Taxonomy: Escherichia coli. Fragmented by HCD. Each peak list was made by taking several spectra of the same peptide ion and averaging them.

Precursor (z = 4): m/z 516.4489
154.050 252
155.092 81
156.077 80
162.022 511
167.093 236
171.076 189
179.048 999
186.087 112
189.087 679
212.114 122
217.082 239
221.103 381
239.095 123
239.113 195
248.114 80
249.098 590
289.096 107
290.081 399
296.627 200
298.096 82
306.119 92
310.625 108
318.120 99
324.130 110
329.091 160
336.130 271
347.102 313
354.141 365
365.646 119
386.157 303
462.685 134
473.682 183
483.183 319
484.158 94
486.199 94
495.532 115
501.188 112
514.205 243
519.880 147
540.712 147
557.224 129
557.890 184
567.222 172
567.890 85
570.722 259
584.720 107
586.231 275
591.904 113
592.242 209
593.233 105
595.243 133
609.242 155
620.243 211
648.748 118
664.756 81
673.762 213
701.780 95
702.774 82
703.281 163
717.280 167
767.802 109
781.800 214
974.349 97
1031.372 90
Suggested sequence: SEHEHC[Carbamidomethyl]GHGHQHEHGQC[Carbamidomethyl] (99%)
Modified residues: carbamidomethylation on C6 and carbamidomethylation on C17 | Elemental formula: C80H111N33O29S2 | Matched intensity: 48% | Bond coverage: 13 of 16 | Order taken from the database: S1-E2, C6-H8
Marked peaks: y1 = 179.048; GQ internal = 186.087; a2 = 189.087; b2 = 217.082; y2-H2O = 289.096; y2-NH3 = 290.081; HC[Carbamidomethyl] internal = 298.096; EHG-H2O internal = 306.119; b5++ = 310.625; EHG internal = 324.130; b3-H2O = 336.130; y3-NH3 = 347.102; b3 = 354.141; b4 = 483.183; y4-NH3 = 484.158; y4 = 501.188; b14+++ = 567.222; b10++ = 584.720; b15+++ = 586.231; a5 = 592.242; b5 = 620.243; b11++ = 648.748; b12++ = 717.280; b13++ = 781.800; b8 = 974.349; b9 = 1031.372